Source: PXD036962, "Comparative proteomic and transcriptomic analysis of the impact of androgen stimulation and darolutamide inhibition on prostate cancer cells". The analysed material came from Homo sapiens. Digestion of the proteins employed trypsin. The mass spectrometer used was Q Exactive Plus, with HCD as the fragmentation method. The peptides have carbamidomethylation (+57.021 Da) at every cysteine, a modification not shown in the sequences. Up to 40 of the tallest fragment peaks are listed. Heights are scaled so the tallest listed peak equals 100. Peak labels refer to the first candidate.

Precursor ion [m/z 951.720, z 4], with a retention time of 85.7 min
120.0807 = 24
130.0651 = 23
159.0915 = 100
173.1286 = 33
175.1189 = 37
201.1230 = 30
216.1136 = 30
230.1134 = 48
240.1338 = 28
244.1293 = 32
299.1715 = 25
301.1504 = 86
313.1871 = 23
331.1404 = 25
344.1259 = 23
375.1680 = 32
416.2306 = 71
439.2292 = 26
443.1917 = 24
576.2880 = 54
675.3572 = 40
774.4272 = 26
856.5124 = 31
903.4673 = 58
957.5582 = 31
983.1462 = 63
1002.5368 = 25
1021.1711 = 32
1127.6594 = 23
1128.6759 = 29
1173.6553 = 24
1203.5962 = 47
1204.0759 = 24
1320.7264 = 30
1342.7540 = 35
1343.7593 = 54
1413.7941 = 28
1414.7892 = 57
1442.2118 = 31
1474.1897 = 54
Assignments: 175.1189 is y1+; 439.2292 is y3+; 576.2880 is y4+; 675.3572 is y5+; 774.4272 is y6+; 903.4673 is y7+; 1002.5368 is y8+; 983.1462 is y25+++; 201.1230 is b2+; 240.1338 is b3-H2O+; 173.1286 is a2+; 230.1134 is int(TQ); 301.1504 is int(TQA); 313.1871 is int(QAL); 331.1404 is int(SGW); 344.1259 is int(PDM); 120.0807 is F immonium; 159.0915 is W immonium
Plausible peptides:
#1 ISGWTQALPDMVVSHLFGKEEM(+15.99)QSNVEVVHTYR [0.45]
#2 ISGWTQALPDM(+15.99)VVSHLFGKEEMQSNVEVVHTYR [0.45]
Protein: Protein NDRG1 (NDRG1, Q92597)
Apparently also in the isolation window: SVGMIAGGTGITPMLQVIR (2+, m/z 951.02): 244.1293 is b3+; 375.1680 is b4+; 856.5124 is y7+; 957.5582 is y8+; 1127.6594 is y10+; 1342.7540 is y13+; 1413.7941 is y14+